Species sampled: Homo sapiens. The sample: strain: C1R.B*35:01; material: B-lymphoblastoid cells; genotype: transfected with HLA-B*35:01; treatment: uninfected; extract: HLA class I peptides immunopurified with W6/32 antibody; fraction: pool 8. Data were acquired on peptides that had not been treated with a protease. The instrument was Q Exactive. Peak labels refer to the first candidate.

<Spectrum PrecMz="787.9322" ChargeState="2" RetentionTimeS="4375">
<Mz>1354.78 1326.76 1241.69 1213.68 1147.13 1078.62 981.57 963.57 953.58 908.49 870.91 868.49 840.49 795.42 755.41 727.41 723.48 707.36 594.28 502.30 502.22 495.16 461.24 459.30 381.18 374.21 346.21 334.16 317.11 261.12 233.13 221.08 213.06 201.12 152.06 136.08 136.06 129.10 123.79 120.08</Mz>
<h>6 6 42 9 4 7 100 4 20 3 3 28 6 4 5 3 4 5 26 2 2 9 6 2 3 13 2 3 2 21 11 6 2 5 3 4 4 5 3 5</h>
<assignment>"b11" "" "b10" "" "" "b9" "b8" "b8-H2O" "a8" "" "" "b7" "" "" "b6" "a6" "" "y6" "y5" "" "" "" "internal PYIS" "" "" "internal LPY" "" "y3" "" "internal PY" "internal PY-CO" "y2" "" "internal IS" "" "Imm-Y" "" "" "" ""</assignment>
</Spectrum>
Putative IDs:
  EEIRNLILPYISD	99%
PTMs: none
Formula: C71H115N17O23
Calculated monoisotopic mass: 1573.8352 Da
Backbone bonds with an ion: 6 of 12
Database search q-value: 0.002
Organism: Homo sapiens
Measured neutral mass: 1573.850 Da